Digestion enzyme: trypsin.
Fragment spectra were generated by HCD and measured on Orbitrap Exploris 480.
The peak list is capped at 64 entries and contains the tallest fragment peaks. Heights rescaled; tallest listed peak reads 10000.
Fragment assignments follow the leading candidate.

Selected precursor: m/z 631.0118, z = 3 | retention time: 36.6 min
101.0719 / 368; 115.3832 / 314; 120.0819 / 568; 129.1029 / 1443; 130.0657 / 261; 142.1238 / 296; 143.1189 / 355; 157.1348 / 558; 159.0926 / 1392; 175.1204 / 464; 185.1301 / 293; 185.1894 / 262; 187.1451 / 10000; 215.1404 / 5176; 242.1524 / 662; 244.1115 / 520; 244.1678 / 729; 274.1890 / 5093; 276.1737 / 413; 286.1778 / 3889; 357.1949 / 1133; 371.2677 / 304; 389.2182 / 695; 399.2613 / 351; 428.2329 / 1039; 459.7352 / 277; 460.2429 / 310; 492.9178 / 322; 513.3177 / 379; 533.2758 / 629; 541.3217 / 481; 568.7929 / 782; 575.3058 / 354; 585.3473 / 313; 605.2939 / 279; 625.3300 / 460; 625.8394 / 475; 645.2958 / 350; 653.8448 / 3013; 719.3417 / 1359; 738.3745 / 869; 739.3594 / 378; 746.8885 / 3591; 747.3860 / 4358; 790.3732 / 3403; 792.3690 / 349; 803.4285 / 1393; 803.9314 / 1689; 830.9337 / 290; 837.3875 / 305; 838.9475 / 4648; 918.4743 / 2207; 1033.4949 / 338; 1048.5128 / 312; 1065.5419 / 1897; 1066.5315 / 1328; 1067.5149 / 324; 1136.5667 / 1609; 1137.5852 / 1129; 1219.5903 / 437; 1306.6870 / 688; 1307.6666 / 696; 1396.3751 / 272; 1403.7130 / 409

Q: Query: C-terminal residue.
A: Arginine, written R.

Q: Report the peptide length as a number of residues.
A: 17 residues long.

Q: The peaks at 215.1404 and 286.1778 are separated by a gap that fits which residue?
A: The observed gap, 71.0374, agrees with the residue mass of alanine (A), 71.0371.

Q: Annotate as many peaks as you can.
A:
y_1 +R	175.1204
y_2 +V	274.1890
y_3 +D	389.2182
y_5 +TD	605.2939
y_6 +N	719.3417
y_7 +A	790.3732
y_8 +K	918.4743
y_8++	459.7352
y_9 +F	1065.5419
y_9++	533.2758
y_10 +A	1136.5667
y_10++	568.7929
y_11++ +L	625.3300
y_12 +G	1306.6870
y_12++	653.8448
y_13++ +W	746.8885
y_14++ +L	803.4285
y_15++ +A	838.9475
b_2 +TL	215.1404
b_3 +A	286.1778
b_4 +L	399.2613
b_5 +W	585.3473
y_4-NH3++	244.1115
y_9-NH3	1048.5128
y_13-NH3++	738.3745
a_2	187.1451
a_4	371.2677
int(LA-CO)	157.1348
int(LA)	185.1301
int(GLA)	242.1524
int(FK)	276.1737
int(LWG)	357.1949
int(ALWG)	428.2329
imm. F	120.0819
imm. W	159.0926
y_13++ iso1	747.3860
y_14++ iso1	803.9314

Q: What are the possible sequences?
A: TLALWGLAFKANTDDVR, probability 99%

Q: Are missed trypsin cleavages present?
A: 1 (after K10).

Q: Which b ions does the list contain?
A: b2, b3, b4 and b5.